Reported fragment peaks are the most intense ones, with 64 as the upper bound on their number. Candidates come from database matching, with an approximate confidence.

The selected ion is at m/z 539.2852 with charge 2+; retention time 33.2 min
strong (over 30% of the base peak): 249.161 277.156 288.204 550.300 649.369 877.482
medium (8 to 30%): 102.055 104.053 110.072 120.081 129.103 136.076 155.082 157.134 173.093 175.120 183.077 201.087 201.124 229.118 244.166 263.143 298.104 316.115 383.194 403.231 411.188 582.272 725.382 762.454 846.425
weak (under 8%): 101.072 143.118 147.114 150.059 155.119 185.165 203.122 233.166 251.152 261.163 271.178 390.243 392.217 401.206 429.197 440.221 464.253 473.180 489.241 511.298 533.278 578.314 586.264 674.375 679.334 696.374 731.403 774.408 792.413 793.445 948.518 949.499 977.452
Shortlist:
* EADLVFDLR	0.99
PTMs: none | Elemental formula: C48H76N12O16 | Calculated monoisotopic mass: 1076.5502 Da | Precursor mass error: +5.2 ppm | Share of listed intensity explained: 61% | Precursor neutral mass: 1076.556 Da
Annotation:
288.204 y2
550.300 y4
649.369 y5
877.482 y7
298.104 b3-H2O
762.454 y6
120.081 imm F
173.093 a2
316.115 b3
411.188 b4-H2O
183.077 b2-H2O
175.120 y1
403.231 y3
201.124 int(DL-CO)
229.118 int(DL)
102.055 a1
201.087 b2
401.206 a4
948.518 y8
429.197 b4
533.278 y4-NH3
271.178 y2-NH3

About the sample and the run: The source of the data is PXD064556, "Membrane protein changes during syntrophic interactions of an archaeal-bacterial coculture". Species listed for the study: Nitratidesulfovibrio vulgaris str. Hildenborough and Methanococcus maripaludis S2. Sample details: material: whole cells; medium: CCMA medium, anaerobic, 37 °C; time: stationary phase. Enzymatic digestion was performed using trypsin. Recorded with HCD fragmentation (instrument: Orbitrap Exploris 480).